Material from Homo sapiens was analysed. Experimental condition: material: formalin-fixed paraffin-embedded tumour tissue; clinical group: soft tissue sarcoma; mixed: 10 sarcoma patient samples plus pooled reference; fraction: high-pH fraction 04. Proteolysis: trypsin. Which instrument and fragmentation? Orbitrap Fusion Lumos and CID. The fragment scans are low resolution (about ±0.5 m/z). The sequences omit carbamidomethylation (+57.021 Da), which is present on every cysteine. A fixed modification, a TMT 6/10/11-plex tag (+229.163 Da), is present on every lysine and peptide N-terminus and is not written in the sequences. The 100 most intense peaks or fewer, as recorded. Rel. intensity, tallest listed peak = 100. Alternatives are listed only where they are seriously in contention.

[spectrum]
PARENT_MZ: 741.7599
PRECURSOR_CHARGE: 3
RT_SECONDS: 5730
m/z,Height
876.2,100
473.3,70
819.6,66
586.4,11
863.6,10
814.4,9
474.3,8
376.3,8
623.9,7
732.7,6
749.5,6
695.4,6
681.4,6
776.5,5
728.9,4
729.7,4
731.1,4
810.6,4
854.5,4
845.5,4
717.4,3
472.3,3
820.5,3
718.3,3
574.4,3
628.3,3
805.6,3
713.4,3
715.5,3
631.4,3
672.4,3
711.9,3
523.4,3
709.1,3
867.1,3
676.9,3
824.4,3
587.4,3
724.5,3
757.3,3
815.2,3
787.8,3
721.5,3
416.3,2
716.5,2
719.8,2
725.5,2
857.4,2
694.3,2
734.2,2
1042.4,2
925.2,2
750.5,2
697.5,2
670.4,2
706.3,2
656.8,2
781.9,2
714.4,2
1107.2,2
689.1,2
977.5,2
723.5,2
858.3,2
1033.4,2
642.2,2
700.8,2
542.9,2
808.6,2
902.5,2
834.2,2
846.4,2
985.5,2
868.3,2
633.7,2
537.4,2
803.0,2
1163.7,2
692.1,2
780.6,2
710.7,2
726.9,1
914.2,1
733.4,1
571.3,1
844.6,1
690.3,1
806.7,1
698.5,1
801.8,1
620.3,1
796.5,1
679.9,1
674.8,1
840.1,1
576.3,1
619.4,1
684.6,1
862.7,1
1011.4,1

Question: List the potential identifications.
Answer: WSAGLTSSQVDLYIPK (0.99)

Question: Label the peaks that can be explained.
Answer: 376.3 [y1] | 416.3 [b1] | 473.3 [y2] | 474.3 [y2 iso1] | 574.4 [b3] | 586.4 [y3] | 587.4 [y3 iso1] | 631.4 [b4] | 749.5 [y4] | 750.5 [y4 iso1] | 819.6 [b13++] | 845.5 [b6] | 846.4 [b6 iso1] | 876.2 [b14++]

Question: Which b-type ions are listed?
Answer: b1, b3, b4, b6, b13 and b14.